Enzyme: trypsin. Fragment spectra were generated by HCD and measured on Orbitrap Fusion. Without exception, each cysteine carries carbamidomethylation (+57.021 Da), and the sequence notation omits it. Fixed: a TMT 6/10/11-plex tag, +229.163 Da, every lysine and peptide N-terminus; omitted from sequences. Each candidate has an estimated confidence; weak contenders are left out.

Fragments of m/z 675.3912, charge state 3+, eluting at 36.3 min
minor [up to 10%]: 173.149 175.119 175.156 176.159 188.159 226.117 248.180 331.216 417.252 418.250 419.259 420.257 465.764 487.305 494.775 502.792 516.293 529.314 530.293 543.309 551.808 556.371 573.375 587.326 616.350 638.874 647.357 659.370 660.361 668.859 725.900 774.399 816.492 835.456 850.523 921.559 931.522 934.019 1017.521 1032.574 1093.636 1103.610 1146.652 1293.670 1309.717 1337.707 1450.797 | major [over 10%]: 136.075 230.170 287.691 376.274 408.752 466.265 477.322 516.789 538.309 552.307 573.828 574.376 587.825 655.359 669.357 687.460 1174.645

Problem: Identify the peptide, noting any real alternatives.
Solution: NKDDTAAYLPTK
Posterior probability: 0.99

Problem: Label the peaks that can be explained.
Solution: y3 (574.376) | b7 2+ (587.825) | b4 2+ (466.265) | b6 2+ (552.307) | tag ion (230.170) | b8 2+ (669.357) | y1 (376.274) | y2 (477.322) | immonium Y (136.075) | b5 2+ (516.789) | b3 2+ (408.752) | y4 (687.460) | y3 2+ (287.691) | b7 (1174.645) | b8 (1337.707) | b9 2+ (725.900) | y5 (850.523) | b6 (1103.610) | b4 (931.522) | y6 (921.559) | a8 (1309.717) | y5-NH3 2+ (417.252) | b9 (1450.797) | y8 (1093.636) | b5 (1032.574) | b3 (816.492) | a7 (1146.652)

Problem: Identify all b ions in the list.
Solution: b3, b4, b5, b6, b7, b8 and b9.